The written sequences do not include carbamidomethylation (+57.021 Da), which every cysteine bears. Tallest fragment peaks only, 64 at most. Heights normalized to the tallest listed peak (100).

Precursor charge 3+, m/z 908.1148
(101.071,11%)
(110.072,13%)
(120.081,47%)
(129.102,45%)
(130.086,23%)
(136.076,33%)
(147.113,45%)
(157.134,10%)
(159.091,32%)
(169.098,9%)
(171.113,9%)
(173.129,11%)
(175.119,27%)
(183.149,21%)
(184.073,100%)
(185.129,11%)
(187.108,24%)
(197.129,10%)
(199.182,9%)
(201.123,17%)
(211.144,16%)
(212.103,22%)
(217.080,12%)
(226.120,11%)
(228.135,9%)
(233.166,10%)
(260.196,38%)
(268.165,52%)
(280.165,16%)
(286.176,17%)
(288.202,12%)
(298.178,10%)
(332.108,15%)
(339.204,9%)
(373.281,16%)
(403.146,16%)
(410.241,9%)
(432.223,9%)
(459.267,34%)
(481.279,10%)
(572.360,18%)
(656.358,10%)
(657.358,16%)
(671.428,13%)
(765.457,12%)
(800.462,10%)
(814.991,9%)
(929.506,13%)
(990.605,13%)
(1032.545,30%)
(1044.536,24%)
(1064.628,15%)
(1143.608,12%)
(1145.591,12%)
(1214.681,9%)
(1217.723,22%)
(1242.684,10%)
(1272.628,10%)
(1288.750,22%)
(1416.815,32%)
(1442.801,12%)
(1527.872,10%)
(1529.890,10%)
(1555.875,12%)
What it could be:
* SEDAILASPNFSAFEVDEEVLGNLR | 0.99
Mods: none; Calculated mass: 2721.3134 Da; Mass error: +3.4 ppm; Intensity explained: 22%; Backbone bonds with an ion: 13 of 24; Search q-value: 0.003; From protein: ATP synthase subunit gamma (NCU09119, Q7S2M9); Protein positions: 205-229
Fragment annotation:
(101.071,11%) (unknown)
(110.072,13%) (unknown)
(120.081,47%) (immonium F)
(129.102,45%) (unknown)
(130.086,23%) (unknown)
(136.076,33%) (unknown)
(147.113,45%) (unknown)
(157.134,10%) (unknown)
(159.091,32%) (unknown)
(169.098,9%) (unknown)
(171.113,9%) (unknown)
(173.129,11%) (unknown)
(175.119,27%) (y1)
(183.149,21%) (unknown)
(184.073,100%) (unknown)
(185.129,11%) (unknown)
(187.108,24%) (unknown)
(197.129,10%) (unknown)
(199.182,9%) (unknown)
(201.123,17%) (unknown)
(211.144,16%) (unknown)
(212.103,22%) (unknown)
(217.080,12%) (b2)
(226.120,11%) (unknown)
(228.135,9%) (unknown)
(233.166,10%) (unknown)
(260.196,38%) (unknown)
(268.165,52%) (unknown)
(280.165,16%) (unknown)
(286.176,17%) (unknown)
(288.202,12%) (y2)
(298.178,10%) (unknown)
(332.108,15%) (b3)
(339.204,9%) (unknown)
(373.281,16%) (unknown)
(403.146,16%) (b4)
(410.241,9%) (unknown)
(432.223,9%) (unknown)
(459.267,34%) (y4)
(481.279,10%) (unknown)
(572.360,18%) (y5)
(656.358,10%) (unknown)
(657.358,16%) (unknown)
(671.428,13%) (y6)
(765.457,12%) (unknown)
(800.462,10%) (y7)
(814.991,9%) (unknown)
(929.506,13%) (y8)
(990.605,13%) (unknown)
(1032.545,30%) (unknown)
(1044.536,24%) (y9)
(1064.628,15%) (unknown)
(1143.608,12%) (y10)
(1145.591,12%) (unknown)
(1214.681,9%) (unknown)
(1217.723,22%) (unknown)
(1242.684,10%) (unknown)
(1272.628,10%) (y11)
(1288.750,22%) (unknown)
(1416.815,32%) (unknown)
(1442.801,12%) (unknown)
(1527.872,10%) (unknown)
(1529.890,10%) (unknown)
(1555.875,12%) (unknown)

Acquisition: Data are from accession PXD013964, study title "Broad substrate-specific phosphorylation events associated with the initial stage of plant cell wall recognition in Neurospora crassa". Sample from Neurospora crassa. Sample details: strain: FGSC 2489; genotype: wild type; medium: Vogel's salts, pre-grown on 2% sucrose; treatment: glucomannodextrins; dose: 2 mM; time: 2 minute. Proteolysis was carried out with trypsin. Note that the instrument was Q Exactive.